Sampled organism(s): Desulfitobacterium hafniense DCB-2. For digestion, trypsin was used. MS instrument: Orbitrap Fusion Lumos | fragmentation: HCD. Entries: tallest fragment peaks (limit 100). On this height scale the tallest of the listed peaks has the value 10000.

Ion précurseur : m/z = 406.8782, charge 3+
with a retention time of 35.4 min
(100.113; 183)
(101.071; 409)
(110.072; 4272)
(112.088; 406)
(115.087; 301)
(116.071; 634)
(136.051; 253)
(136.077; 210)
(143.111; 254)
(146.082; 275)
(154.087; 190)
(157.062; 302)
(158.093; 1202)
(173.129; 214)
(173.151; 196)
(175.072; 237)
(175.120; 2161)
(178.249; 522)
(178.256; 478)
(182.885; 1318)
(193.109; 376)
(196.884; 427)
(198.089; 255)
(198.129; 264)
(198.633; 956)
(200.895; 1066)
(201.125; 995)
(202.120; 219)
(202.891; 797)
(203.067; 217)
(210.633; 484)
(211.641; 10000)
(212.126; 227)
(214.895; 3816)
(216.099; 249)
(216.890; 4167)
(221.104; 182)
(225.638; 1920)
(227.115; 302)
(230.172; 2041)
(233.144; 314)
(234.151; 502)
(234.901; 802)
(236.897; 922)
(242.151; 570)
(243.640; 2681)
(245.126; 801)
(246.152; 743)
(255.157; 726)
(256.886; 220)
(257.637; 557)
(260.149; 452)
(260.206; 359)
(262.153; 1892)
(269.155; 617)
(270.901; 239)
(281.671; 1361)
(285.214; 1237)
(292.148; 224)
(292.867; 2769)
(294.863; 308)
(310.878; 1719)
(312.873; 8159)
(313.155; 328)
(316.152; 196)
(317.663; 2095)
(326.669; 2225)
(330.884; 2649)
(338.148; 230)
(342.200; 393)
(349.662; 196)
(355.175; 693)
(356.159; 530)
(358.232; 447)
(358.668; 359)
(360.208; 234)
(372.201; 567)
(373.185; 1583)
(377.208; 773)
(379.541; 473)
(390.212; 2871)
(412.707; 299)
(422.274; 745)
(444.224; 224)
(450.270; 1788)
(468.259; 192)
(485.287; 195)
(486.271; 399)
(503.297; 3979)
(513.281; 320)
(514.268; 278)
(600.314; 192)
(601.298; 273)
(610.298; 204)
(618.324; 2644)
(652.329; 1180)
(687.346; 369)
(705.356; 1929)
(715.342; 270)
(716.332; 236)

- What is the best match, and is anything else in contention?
  (tmt)-M(ox)HSDLQSR - 0.99

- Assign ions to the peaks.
  immonium Q at 101.071; immonium H at 110.072; immonium R-NH3 at 112.088; y1-NH3 at 158.093; y1 at 175.120; tag ion at 230.172; y4-NH3^2 at 243.640; y2-NH3 at 245.126; b2^2 at 257.637; y2 at 262.153; b3-H2O^2 at 292.148; internal-SDL at 316.152; b4-H2O^2 at 349.662; b4^2 at 358.668; y3-H2O at 372.201; y3-NH3 at 373.185; b1 at 377.208; y3 at 390.212; y7-H2O^2 at 412.707; b2-CH4SO at 450.270; y4-H2O at 485.287; a2 at 486.271; y4 at 503.297; b2 at 514.268; y5-H2O at 600.314; b3 at 601.298; y5 at 618.324; b4-CH4SO at 652.329; y6-H2O at 687.346; y6 at 705.356; b4 at 716.332

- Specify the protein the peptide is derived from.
  PHP domain protein (Dhaf_2957, B8FYQ7), residues 88 to 95.

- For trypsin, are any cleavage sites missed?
  No.

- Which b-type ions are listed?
  b1, b2, b3 and b4.

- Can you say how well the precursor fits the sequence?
  Since the calculated m/z is 406.8748, the error works out to +8.4 ppm.